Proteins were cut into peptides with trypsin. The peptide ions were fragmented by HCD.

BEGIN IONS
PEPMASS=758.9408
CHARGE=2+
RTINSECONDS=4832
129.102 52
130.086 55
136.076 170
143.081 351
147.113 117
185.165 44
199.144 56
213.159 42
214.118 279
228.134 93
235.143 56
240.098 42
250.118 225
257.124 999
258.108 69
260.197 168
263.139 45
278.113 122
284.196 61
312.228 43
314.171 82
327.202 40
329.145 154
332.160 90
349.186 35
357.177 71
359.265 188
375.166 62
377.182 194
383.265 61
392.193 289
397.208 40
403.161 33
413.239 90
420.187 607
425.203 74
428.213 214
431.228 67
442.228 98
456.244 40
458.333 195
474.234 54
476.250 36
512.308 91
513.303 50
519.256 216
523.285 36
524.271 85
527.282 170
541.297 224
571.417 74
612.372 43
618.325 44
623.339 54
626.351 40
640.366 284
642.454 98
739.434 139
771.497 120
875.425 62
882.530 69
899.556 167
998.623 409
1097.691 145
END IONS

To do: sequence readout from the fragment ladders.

The precursor at m/z 758.9408 with charge 2+ has a neutral mass of 1515.867 Da.

y ladder as read from the C-terminus, with water plus a proton (19.018) as the base:
y1 147.113: +128.095 = K
y2 260.197: +113.084 = L/I
y3 359.265: +99.068 = V
y4 458.333: +99.068 = V
y5 571.417: +113.084 = L/I
y6 642.454: +71.037 = A
y7 771.497: +129.043 = E
y8 899.556: +128.059 = Q
y9 998.623: +99.067 = V
y10 1097.691: +99.068 = V
From: last y ion; to: whole peptide (MH+); difference: 419.18 = an unread stretch

b series, reading in from the N-terminus, initial value a proton (1.007):
b? 143.081: +142.074 = maybe A + A
b? 257.124: +114.043 = N
b? 420.187: +163.063 = Y
b? 519.256: +99.069 = V
b? 618.325: +99.069 = V
b? 875.425: +257.100 = a gap that may be A + W, or C(+57.02) + P, or E + Q (this step gives no order)

What the steps support is <gap 142.074>NYVVQEALVVLK; they leave the rest open. L stands for leucine or isoleucine, which have the same mass.

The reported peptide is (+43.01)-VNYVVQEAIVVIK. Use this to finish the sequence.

142.074 = (+43.01)-V (calculated 142.074)
Calculated mass 1515.866 Da; observed 1515.867 Da.

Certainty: confident
Fragment assignments: 129.102 (y1-H2O), 130.086 (y1-NH3), 136.076 (Imm-Y), 143.081 (b1), 147.113 (y1), 185.165 (internal-IV-CO), 199.144 (internal-VV), 213.159 (internal-IV), 228.134 (internal-VQ), 235.143 (internal-YV-CO), 240.098 (b2-NH3), 250.118 (internal-NY-CO), 257.124 (b2), 258.108 (internal-QE), 260.197 (y2), 263.139 (internal-YV), 278.113 (internal-NY), 284.196 (internal-AIV), 312.228 (internal-IVV), 314.171 (internal-EAI), 327.202 (internal-VVQ), 329.145 (internal-QEA), 357.177 (internal-VQE), 359.265 (y3), 377.182 (internal-NYV), 383.265 (internal-AIVV), 392.193 (a3), 403.161 (b3-NH3), 413.239 (internal-EAIV), 420.187 (b3), 428.213 (internal-VQEA), 442.228 (internal-QEAI), 456.244 (internal-VVQE), 458.333 (y4), 476.250 (internal-NYVV), 519.256 (b4), 571.417 (y5), 618.325 (b5), 642.454 (y6), 771.497 (y7), 875.425 (b7), 882.530 (y8-NH3), 899.556 (y8), 998.623 (y9), 1097.691 (y10)